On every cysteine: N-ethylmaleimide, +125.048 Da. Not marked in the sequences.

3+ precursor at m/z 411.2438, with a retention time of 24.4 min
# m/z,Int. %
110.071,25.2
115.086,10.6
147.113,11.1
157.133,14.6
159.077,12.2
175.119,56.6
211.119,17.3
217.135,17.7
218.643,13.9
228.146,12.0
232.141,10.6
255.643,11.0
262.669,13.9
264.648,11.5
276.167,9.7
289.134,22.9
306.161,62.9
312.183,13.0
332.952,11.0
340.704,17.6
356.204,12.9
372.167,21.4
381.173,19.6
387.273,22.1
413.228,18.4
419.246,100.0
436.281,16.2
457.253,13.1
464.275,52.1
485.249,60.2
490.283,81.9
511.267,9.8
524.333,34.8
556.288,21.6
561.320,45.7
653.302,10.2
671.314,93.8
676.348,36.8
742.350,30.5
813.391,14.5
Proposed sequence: VRAHPFHVIR
Probability correct: 0.99
PTMs: none | Calculated mass: 1230.7098 Da | Share of listed intensity explained: 20% | Backbone bonds with an ion: 4 of 9 | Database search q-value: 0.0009 | Neutral mass: 1230.710 Da
Peak assignments:
- imm(H), 110.071
- y1, 175.119
- y4^2, 262.669
- y3, 387.273
- a4, 436.281
- b4, 464.275
- y4, 524.333

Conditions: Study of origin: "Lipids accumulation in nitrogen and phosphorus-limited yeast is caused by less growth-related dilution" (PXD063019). Organisms in this study: Yarrowia lipolytica and Rhodotorula toruloides. The sample: strain: IFO0880; material: cells; method: label-free data-dependent acquisition, Orbitrap Fusion Lumos. For digestion, trypsin was used. Fragmentation used: HCD.